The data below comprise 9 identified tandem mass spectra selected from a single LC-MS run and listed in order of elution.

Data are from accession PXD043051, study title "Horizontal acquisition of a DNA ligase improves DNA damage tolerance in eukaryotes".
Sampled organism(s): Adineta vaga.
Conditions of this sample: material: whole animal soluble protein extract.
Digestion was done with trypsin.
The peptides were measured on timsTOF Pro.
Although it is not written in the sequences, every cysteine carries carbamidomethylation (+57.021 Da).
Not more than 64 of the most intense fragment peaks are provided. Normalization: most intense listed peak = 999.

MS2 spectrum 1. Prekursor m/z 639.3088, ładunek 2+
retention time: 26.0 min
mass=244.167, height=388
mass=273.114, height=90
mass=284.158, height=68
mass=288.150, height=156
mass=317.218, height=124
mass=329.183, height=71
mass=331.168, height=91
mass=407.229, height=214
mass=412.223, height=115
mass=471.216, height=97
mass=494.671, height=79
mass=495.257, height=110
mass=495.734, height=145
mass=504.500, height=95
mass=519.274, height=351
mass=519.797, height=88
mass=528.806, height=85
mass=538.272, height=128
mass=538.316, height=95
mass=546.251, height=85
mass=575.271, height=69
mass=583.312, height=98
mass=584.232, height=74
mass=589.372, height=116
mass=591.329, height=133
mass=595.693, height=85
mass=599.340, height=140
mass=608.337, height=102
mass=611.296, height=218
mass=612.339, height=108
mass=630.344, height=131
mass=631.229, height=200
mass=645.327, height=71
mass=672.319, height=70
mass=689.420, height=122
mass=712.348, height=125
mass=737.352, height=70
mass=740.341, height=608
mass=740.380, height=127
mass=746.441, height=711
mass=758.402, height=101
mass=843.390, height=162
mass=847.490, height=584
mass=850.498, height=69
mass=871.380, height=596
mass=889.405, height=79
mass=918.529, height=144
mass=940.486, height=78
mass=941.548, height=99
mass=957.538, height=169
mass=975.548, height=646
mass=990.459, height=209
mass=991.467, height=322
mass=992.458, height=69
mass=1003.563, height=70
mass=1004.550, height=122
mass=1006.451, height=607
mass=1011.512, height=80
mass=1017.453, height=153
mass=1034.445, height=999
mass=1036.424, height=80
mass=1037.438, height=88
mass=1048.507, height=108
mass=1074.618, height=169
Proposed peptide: MRPPEEMYPK
Estimated probability: 99%
Alternative assignments: nothing close
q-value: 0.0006
Precursor neutral mass: 1276.603 Da
Peak labels:
244.17,y2
407.23,y3
538.27,y4
990.46,y8
495.73,y8^2
288.15,b2
611.30,b5
740.34,b6
871.38,b7
1034.45,b8
712.35,a6
843.39,a7
1006.45,a8

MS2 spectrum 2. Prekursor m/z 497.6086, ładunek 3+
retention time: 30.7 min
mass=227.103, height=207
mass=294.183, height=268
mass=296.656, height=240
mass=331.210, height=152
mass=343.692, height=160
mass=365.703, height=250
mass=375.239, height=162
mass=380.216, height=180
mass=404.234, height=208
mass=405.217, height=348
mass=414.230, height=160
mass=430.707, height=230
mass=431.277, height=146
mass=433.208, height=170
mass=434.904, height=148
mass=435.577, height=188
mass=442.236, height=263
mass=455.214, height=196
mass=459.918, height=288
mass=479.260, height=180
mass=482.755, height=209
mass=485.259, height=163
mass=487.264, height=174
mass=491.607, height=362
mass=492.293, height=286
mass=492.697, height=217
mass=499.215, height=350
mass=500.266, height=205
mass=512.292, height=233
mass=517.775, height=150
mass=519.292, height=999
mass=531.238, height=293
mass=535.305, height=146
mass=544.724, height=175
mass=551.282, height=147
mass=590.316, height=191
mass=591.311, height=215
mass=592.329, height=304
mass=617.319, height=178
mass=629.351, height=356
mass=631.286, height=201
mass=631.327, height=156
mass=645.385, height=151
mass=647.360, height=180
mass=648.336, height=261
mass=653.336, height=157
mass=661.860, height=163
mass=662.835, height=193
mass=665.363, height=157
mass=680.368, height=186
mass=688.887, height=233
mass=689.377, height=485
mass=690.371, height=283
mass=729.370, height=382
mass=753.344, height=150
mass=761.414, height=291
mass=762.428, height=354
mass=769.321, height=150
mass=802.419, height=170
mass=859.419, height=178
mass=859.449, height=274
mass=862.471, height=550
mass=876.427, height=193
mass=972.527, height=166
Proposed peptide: IGHALHTLEPQFK
Estimated probability: 99%
Alternative assignments: nothing close
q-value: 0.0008
Precursor neutral mass: 1489.804 Da
Peak labels:
294.18,y2
519.29,y4
648.34,y5
761.41,y6
862.47,y7
500.27,y8^2
592.33,y10^2
492.29,b5
629.35,b6
365.70,b7^2
972.53,b9
405.22,y3-NH3
680.37,y12-H2O^2
590.32,b11-H2O^2
491.61,precursor-H2O^3

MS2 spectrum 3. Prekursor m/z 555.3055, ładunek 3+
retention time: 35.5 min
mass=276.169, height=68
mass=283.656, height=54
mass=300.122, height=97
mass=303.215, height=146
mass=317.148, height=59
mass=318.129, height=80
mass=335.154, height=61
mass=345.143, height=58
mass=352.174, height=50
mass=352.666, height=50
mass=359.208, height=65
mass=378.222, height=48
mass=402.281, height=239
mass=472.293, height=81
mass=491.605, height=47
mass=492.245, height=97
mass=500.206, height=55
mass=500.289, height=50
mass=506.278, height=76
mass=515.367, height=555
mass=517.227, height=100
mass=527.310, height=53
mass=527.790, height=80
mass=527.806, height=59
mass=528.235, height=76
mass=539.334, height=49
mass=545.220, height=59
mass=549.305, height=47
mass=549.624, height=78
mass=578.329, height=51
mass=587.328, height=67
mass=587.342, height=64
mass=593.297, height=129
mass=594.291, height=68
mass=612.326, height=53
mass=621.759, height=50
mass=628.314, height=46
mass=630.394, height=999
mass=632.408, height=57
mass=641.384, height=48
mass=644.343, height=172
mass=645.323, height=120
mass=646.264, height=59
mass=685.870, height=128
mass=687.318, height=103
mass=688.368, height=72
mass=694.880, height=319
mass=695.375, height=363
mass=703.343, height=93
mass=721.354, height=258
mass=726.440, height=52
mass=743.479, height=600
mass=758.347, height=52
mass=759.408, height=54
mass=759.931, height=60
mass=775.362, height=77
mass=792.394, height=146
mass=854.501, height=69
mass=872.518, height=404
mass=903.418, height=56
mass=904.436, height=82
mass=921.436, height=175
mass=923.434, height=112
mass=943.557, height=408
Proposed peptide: FKTDTQAEIDLVKR
Estimated probability: 99%
Alternative assignments: nothing close
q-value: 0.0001
Precursor neutral mass: 1662.895 Da
Peak labels:
303.22,y2
402.28,y3
515.37,y4
630.39,y5
743.48,y6
872.52,y7
943.56,y8
644.34,y11^2
694.88,y12^2
276.17,b2
492.25,b4
593.30,b5
721.35,b6
792.39,b7
921.44,b8
726.44,y6-NH3
854.50,y7-H2O
527.31,y9-H2O^2
527.81,y9-NH3^2
578.33,y10-NH3^2
685.87,y12-H2O^2
359.21,b3-H2O
703.34,b6-H2O
352.17,b6-H2O^2
352.67,b6-NH3^2
775.36,b7-NH3
903.42,b8-H2O
549.31,precursor-H2O^3
549.62,precursor-NH3^3
318.13,internal-TDT
345.14,internal-DTQ

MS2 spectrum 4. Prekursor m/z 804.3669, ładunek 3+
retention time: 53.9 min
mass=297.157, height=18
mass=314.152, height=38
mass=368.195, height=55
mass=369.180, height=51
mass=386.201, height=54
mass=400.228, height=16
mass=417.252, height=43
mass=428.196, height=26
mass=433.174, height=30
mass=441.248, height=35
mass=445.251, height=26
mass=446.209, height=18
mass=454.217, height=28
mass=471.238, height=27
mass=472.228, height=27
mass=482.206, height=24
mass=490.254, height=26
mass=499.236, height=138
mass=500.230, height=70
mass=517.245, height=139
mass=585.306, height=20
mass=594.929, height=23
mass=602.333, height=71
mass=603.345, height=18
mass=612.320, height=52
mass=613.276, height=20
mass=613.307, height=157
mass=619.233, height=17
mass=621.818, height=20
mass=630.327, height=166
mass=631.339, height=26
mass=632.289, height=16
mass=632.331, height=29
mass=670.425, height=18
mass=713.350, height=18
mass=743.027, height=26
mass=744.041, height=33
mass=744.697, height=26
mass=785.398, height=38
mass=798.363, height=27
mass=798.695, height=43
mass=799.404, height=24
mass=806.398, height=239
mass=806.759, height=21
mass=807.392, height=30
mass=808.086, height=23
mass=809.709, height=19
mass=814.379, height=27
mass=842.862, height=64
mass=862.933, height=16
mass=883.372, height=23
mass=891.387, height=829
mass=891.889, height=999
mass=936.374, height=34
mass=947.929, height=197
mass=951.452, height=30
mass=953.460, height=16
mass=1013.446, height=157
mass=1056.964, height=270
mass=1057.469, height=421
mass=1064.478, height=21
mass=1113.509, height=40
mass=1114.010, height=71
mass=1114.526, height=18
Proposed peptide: ANISMIPGYDGEVKDEEECVR
Estimated probability: 90%
Alternative assignments: nothing close
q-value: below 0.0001
Precursor neutral mass: 2410.079 Da
Peak labels:
936.37,y7
1064.48,y8
842.86,y14^2
891.39,y15^2
947.93,y16^2
1013.45,y17^2
1056.96,y18^2
1113.51,y19^2
386.20,b4
517.25,b5
630.33,b6
368.20,b4-H2O
369.18,b4-NH3
499.24,b5-H2O
612.32,b6-H2O
613.31,b6-NH3
602.33,a6
798.36,precursor-H2O^3
798.70,precursor-NH3^3
433.17,internal-PGYD
445.25,internal-ISMI
446.21,internal-NISM
619.23,internal-PGYDGE
891.89,y15^2 13C
1057.47,y18^2 13C
1114.01,y19^2 13C

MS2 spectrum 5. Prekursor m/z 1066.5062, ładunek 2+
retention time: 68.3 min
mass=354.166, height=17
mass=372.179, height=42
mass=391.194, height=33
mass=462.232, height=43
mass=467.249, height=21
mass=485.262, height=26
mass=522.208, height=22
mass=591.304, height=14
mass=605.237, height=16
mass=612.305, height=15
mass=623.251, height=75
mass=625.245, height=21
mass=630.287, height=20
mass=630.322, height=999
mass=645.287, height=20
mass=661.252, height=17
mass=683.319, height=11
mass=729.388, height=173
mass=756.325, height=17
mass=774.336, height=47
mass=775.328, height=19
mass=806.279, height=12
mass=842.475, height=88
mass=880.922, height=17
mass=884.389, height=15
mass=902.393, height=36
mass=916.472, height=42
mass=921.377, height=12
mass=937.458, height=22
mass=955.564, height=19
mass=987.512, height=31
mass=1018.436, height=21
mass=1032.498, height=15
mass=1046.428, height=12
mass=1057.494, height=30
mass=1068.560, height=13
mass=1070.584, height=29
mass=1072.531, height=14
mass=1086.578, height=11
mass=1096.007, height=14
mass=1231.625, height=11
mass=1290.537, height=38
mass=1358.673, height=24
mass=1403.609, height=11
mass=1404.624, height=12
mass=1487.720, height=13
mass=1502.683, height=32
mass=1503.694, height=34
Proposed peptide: EELLCEQCDILVPAASER
Estimated probability: 99%
Alternative assignments: nothing close
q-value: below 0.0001
Precursor neutral mass: 2130.998 Da
Peak labels:
391.19,y3
462.23,y4
630.32,y6
729.39,y7
842.48,y8
955.56,y9
1070.58,y10
1358.67,y12
1487.72,y13
880.92,y15^2
937.46,y16^2
372.18,b3
485.26,b4
645.29,b5
774.34,b6
902.39,b7
1290.54,b10
1403.61,b11
1502.68,b12
612.31,y6-H2O
354.17,b3-H2O
467.25,b4-H2O
756.33,b6-H2O
884.39,b7-H2O
1057.49,precursor-H2O^2
1404.62,b11 13C
1503.69,b12 13C

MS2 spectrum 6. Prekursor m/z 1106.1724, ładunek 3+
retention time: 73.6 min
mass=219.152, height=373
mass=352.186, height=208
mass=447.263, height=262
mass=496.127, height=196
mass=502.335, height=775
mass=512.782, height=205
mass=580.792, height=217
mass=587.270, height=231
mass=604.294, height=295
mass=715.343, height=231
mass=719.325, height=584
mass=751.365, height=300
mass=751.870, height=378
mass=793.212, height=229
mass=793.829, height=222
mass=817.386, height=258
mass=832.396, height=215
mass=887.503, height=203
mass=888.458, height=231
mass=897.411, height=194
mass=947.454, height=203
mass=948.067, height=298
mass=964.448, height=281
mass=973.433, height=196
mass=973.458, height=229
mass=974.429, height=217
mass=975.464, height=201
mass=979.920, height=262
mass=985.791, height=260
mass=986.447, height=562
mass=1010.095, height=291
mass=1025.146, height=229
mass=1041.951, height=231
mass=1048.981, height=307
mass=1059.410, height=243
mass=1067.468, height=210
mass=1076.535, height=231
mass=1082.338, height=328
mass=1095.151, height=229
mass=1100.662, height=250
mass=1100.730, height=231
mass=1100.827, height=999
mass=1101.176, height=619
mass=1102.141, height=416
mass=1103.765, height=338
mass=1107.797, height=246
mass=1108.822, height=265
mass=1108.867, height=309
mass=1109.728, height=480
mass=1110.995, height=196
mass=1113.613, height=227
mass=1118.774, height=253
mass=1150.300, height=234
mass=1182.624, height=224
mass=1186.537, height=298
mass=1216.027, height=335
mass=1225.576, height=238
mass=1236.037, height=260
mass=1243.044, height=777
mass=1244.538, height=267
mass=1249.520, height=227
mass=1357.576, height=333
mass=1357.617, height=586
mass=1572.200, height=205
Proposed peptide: VFDLEDINCQHWQMACSTGHQAADTILR
Estimated probability: 90%
Alternative assignments: nothing close
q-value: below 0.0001
Precursor neutral mass: 3315.495 Da
Peak labels:
502.34,y4
887.50,y8
512.78,y9^2
1182.62,y11
715.34,y13^2
973.46,y17^2
1243.04,y21^2
604.29,b5
719.33,b6
832.40,b7
964.45,y17-H2O^2
1059.41,b17-NH3^2
219.15,a2

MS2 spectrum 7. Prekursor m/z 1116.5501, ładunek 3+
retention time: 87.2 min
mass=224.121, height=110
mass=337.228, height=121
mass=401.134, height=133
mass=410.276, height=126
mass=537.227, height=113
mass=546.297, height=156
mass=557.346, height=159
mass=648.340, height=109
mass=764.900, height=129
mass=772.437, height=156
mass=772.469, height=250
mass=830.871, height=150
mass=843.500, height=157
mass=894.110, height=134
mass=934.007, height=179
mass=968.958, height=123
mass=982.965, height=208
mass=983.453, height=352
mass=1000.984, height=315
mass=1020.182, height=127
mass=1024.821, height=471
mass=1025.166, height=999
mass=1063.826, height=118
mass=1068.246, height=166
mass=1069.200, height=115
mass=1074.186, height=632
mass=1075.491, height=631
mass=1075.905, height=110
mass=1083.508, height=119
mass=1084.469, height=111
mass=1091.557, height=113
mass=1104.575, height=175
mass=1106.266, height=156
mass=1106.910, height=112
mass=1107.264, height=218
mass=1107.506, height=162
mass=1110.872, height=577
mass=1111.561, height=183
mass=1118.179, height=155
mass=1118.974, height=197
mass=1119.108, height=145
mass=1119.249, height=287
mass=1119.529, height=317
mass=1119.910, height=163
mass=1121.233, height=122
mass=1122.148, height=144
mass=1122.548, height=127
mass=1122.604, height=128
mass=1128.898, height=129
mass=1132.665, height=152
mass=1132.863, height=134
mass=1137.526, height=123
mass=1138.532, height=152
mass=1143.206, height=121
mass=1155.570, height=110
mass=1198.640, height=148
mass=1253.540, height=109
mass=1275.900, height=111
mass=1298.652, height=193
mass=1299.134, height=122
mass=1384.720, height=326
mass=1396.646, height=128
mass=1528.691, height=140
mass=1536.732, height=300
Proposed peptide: KFPAITNCTSIDWYHEWPEEALISVANR
Estimated probability: 90%
Alternative assignments: nothing close
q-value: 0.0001
Precursor neutral mass: 3346.628 Da
Peak labels:
546.30,y5
772.47,y7
843.50,y8
1198.64,y11
1384.72,y12
1536.73,y26^2
1024.82,y26^3
557.35,b5
772.44,b7
1075.49,b17^2
1110.87,precursor-NH3^3

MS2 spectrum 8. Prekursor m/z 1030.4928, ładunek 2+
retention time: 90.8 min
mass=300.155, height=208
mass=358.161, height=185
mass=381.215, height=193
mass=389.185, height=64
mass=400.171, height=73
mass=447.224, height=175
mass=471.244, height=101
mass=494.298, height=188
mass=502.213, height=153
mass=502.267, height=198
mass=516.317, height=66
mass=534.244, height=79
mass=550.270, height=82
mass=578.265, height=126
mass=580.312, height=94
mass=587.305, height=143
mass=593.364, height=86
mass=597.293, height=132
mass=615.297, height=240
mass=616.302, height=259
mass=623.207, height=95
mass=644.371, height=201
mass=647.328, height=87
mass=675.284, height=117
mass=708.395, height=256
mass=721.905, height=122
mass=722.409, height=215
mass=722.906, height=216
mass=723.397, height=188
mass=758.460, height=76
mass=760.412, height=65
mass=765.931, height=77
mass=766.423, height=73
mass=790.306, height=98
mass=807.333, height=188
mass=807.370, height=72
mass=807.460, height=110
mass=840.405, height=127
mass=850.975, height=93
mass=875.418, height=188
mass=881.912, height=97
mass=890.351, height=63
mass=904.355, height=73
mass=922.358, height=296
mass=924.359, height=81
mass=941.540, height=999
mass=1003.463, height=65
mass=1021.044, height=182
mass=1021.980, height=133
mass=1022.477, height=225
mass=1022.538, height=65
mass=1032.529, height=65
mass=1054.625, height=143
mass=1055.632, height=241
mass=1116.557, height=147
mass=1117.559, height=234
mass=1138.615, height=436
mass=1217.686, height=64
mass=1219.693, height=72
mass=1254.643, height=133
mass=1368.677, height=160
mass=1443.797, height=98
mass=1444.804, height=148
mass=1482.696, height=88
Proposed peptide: GLEFMNDDPSFVDVLYAK
Estimated probability: 99%
Alternative assignments: nothing close
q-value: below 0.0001
Precursor neutral mass: 2058.971 Da
Peak labels:
381.22,y3
494.30,y4
593.36,y5
708.40,y6
807.46,y7
1138.62,y10
1368.68,y12
1482.70,y13
807.37,y14^2
300.16,b3
447.22,b4
578.27,b5
807.33,b7
922.36,b8
675.28,b6-NH3
790.31,b7-NH3
904.36,b8-H2O
550.27,a5
1021.98,precursor-NH3^2
1022.48,precursor-NH3^2 13C
Likely co-fragmented peptide: LDEIGSPQYLPSIQDILR, 2+, precursor 1029.05. Ions: b3 358.16, b4 471.24, y4 516.32, b6 615.30, y5 644.37, b8 840.41, y8 941.54, y9 1054.63, b10 1116.56, y10 1217.69

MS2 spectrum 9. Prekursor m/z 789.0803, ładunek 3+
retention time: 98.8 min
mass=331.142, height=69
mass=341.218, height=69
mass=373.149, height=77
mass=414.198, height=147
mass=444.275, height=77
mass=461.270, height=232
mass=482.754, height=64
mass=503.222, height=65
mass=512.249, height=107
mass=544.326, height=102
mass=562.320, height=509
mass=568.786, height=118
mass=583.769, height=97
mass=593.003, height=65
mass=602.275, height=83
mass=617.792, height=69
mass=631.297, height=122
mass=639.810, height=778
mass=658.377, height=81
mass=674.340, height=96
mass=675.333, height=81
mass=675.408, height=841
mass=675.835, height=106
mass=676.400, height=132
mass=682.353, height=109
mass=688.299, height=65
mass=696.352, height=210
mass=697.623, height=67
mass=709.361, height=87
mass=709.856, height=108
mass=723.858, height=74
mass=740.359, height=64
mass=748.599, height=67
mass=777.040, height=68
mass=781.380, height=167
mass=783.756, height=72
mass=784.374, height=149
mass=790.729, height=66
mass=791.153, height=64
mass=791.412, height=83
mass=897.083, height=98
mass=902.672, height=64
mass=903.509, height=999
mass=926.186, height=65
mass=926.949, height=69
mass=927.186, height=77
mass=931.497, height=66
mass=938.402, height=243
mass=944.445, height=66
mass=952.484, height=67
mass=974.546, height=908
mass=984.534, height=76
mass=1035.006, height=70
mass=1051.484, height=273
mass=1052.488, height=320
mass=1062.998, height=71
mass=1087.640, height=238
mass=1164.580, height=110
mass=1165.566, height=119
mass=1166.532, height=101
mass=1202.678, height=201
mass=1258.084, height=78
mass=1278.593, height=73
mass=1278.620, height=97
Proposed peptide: LADDWHAELINIADLITSNIK
Estimated probability: 90%
Alternative assignments: nothing close
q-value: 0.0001
Precursor neutral mass: 2364.219 Da
Peak labels:
461.27,y4
562.32,y5
675.41,y6
903.51,y8
974.55,y9
1087.64,y10
544.33,y10^2
938.40,b8
1051.48,b9
1164.58,b10
1278.62,b11
639.81,b11^2
696.35,b12^2
658.38,y6-NH3
631.30,b11-NH3^2
341.22,internal-LIN
414.20,internal-NIAD
1052.49,b9 13C